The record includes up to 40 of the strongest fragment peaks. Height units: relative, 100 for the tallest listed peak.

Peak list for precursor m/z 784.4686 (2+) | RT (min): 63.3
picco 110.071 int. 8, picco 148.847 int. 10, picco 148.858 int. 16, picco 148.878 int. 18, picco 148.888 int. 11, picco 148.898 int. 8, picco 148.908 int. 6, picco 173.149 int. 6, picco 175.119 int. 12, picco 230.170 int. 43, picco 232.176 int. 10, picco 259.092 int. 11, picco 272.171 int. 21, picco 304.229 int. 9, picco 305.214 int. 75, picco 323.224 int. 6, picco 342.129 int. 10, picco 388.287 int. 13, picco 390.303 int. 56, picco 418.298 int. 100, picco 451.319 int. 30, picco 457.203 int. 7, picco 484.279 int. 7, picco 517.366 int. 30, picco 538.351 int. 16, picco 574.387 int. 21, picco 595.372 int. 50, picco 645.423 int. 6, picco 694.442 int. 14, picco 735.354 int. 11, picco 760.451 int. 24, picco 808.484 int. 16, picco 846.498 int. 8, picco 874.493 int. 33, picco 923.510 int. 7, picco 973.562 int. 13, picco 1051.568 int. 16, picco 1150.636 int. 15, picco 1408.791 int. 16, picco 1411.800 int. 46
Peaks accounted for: 451.32: y1 | 538.35: y2 | 595.37: y3 | 694.44: y4 | 808.48: y5 | 923.51: y6 | 1051.57: y8 | 1150.64: y9 | 418.30: b1 | 517.37: b2 | 574.39: b3 | 645.42: b4 | 760.45: b5 | 874.49: b6 | 973.56: b7 | 390.30: a1 | 846.50: a6 | 305.21: tag ion
Candidate peptides:
#1 [TMTpro]-IVGADNVGSK[TMTpro]: confident
PTMs: a TMTpro tag on the N-terminus and a TMTpro tag on K10 | Precursor error: -0.0 ppm | Intensity explained: 63% | Bond coverage: 9 of 9 | From protein: Large ribosomal subunit protein uL10 (Rplp0, P14869) | Neutral mass: 1566.923 Da

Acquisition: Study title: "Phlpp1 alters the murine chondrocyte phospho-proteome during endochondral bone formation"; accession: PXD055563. Biological source: Mus musculus. Experimental condition: material: chondrocytes; extract: total protein (unenriched); fraction: 09. The proteins underwent trypsin digestion. The mass spectrometer was Orbitrap Fusion Lumos.